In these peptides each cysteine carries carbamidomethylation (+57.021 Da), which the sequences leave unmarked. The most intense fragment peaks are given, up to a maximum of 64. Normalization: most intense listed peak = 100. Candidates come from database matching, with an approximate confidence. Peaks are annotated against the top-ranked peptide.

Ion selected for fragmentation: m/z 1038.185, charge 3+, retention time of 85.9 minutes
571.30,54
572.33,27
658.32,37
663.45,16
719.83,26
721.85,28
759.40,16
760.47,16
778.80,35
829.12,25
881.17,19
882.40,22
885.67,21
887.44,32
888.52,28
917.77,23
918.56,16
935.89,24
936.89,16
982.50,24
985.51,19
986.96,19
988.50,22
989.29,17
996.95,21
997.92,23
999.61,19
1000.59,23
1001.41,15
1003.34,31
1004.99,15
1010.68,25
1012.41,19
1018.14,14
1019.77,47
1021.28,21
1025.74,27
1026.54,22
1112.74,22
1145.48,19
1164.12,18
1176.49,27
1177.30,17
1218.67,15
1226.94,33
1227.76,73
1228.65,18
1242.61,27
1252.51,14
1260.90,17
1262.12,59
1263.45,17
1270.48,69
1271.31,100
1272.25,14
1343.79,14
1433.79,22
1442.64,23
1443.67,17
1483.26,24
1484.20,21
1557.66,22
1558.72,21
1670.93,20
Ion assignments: {"982.50": "y(8)", "1145.48": "y(9)", "1442.64": "y(12)", "721.85": "y(12)^2", "1557.66": "y(13)", "829.12": "y(14)^2", "885.67": "y(15)^2", "935.89": "y(16)^2", "985.51": "y(17)^2", "1164.12": "y(20)^2", "1262.12": "y(22)^2", "1433.79": "y(25)^2", "887.44": "b(8)", "1242.61": "b(11)", "1343.79": "b(12)", "778.80": "b(14)^2", "1670.93": "b(15)", "719.83": "b(13)-H2O^2", "1443.67": "y(12)+i", "1558.72": "y(13)+i"}
Suggested sequence: VFDIDPVTQQVTIVDPEAYTYDDEVIK - 0.90
Modified residues: none
Formula: C141H214N30O49
Calculated monoisotopic mass: 3111.5176 Da
Matched intensity: 30%
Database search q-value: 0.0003
Observed mass: 3111.533 Da
Stretches of unproven order: V1-F2, D3-D5, P6-V7, P16-A18, T20-K27

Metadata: Digestion protease: trypsin. MS2 fragmentation method: CID. MS2 resolution: low (0.5 m/z tolerance).